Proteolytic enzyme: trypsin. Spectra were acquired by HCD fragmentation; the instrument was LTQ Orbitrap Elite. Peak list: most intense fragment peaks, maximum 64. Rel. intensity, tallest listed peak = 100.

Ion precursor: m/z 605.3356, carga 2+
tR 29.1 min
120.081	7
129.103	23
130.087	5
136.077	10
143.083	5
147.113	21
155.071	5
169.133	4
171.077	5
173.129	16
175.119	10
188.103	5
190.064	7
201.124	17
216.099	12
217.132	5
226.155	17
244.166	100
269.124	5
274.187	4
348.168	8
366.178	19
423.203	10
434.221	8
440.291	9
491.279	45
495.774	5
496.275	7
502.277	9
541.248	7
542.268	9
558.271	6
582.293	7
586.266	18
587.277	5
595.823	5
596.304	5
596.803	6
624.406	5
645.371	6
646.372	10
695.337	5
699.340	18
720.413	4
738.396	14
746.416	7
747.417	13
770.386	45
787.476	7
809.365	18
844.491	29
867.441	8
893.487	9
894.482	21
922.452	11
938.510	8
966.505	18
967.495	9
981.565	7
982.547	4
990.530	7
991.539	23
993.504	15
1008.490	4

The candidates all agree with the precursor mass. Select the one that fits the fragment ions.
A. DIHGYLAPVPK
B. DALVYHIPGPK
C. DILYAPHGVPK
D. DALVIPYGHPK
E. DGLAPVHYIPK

A fits best. A count of matched b and y ions gives 16 for A, 4 for B, 7 for C, 3 for D and 3 for E.

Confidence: 99%
Fragment annotation:
mz,ion
129.103,y1-H2O+
130.087,y1-NH3+
136.077,immonium Y
147.113,y1+
201.124,a2+
226.155,y2-H2O+
244.166,y2+
348.168,b3-H2O+
366.178,b3+
423.203,b4+
434.221,b8++
440.291,y4+
491.279,y9++
558.271,a5+
586.266,b5+
624.406,y6+
699.340,b6+
770.386,b7+
787.476,y7+
844.491,y8+
867.441,b8+
938.510,a9+
966.505,b9+
981.565,y9+